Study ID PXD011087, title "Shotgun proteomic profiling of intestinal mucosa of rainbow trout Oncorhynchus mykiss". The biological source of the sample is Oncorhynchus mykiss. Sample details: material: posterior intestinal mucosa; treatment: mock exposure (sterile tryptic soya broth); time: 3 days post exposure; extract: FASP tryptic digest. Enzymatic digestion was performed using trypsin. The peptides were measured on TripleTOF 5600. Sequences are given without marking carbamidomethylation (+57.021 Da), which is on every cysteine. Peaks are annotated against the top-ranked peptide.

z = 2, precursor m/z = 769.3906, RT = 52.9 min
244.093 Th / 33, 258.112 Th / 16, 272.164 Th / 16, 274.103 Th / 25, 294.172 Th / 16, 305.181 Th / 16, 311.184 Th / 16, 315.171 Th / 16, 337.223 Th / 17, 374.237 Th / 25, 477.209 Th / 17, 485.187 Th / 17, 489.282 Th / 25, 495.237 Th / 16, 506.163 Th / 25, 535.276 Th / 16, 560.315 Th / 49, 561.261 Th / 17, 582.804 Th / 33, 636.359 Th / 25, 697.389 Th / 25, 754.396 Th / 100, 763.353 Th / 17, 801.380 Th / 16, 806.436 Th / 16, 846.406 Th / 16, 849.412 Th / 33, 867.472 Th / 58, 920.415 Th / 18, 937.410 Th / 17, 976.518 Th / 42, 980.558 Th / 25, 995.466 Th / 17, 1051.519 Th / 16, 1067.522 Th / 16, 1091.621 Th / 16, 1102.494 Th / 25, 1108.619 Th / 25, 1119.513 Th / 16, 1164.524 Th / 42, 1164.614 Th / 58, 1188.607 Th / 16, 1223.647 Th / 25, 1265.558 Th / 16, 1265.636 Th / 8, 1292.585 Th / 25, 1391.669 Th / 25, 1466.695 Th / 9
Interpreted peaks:
y6: 754.396
y7: 867.472
y4: 560.315
b10: 1164.524
b11: 1292.585
y3: 374.237
y8: 980.558
y9: 1108.619
y10: 1223.647
b12: 1391.669
Proposed sequence: ANEDQLLGHWQVK
Certainty: 99%
Theoretical neutral mass: 1536.7685 Da; Matched intensity: 34%; Bond coverage: 9 of 12; Neutral mass: 1536.767 Da; Order not shown by the fragments: A1-E3, G8-H9